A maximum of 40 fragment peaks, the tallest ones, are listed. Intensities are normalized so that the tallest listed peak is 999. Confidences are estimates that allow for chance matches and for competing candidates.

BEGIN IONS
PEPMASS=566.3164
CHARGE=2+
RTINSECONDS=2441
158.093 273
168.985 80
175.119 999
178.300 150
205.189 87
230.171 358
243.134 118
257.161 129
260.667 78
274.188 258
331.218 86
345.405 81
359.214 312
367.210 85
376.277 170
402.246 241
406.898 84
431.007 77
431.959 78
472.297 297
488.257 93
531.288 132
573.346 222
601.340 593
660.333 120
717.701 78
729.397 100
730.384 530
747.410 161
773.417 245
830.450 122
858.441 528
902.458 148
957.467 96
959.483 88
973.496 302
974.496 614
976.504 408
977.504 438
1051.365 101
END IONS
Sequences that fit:
* (tmt)-ELEEQVR (confidence 0.99)
Monoisotopic mass: 1130.6134 Da
Precursor error: +4.2 ppm
Matched intensity: 61%
Precursor neutral mass: 1130.618 Da
Order not fixed by the main ion series: none
Interpreted peaks:
m/z 175.119: y_1
m/z 601.340: b_3
m/z 730.384: b_4
m/z 858.441: b_5
m/z 230.171: intact tag
m/z 359.214: b_1
m/z 472.297: b_2
m/z 158.093: y_1-17
m/z 274.188: y_2
m/z 773.417: y_6
m/z 402.246: y_3
m/z 573.346: a_3
m/z 531.288: y_4
m/z 257.161: y_2-17
m/z 830.450: a_5
m/z 660.333: y_5
m/z 243.134: internal LE
m/z 331.218: a_1

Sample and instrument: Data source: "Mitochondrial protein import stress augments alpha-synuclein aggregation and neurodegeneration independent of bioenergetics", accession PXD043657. The biological source of the sample is Mus musculus. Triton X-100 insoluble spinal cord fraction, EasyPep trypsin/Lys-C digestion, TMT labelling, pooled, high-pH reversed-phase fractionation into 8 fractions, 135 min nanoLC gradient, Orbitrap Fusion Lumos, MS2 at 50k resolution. Recorded for this sample: material: spinal cord, Triton X-100 insoluble fraction; extract: 0.5% Triton X-100 insoluble fraction. Proteins were subjected to digestion with trypsin. Acquisition was done on Orbitrap Fusion Lumos.